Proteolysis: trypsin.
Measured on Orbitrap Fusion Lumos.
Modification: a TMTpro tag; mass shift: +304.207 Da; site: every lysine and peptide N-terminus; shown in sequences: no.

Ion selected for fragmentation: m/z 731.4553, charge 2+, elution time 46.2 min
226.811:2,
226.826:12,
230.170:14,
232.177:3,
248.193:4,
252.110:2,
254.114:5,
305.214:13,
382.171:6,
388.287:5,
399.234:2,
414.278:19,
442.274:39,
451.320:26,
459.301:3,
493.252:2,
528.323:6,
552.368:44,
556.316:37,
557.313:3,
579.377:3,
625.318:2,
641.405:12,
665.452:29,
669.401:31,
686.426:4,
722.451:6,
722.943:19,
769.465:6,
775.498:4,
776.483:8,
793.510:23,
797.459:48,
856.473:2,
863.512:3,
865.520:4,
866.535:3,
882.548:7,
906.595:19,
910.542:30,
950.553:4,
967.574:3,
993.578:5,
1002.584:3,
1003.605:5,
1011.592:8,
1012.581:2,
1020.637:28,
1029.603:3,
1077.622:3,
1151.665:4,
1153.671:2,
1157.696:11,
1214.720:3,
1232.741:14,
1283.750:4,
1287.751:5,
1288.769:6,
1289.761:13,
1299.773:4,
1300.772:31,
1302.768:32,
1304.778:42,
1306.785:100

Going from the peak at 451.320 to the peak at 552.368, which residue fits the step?
The distance between the peaks is 101.048, which fits the residue mass of threonine (T), 101.048.

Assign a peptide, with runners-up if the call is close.
HNLQITK (99%)

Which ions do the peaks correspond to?
451.320 is y1, 552.368 is y2, 665.452 is y3, 793.510 is y4, 906.595 is y5, 1020.637 is y6, 442.274 is b1, 556.316 is b2, 669.401 is b3, 797.459 is b4, 399.234 is b4 2+, 910.542 is b5, 1011.592 is b6, 775.498 is y4-H2O, 776.483 is y4-NH3, 1003.605 is y6-NH3, 993.578 is b6-H2O, 414.278 is a1, 528.323 is a2, 641.405 is a3, 769.465 is a4, 882.548 is a5, 722.451 is precursor-H2O 2+, 722.943 is precursor-NH3 2+, 305.214 is cleaved tag

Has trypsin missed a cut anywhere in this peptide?
No.

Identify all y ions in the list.
y1, y2, y3, y4, y5 and y6.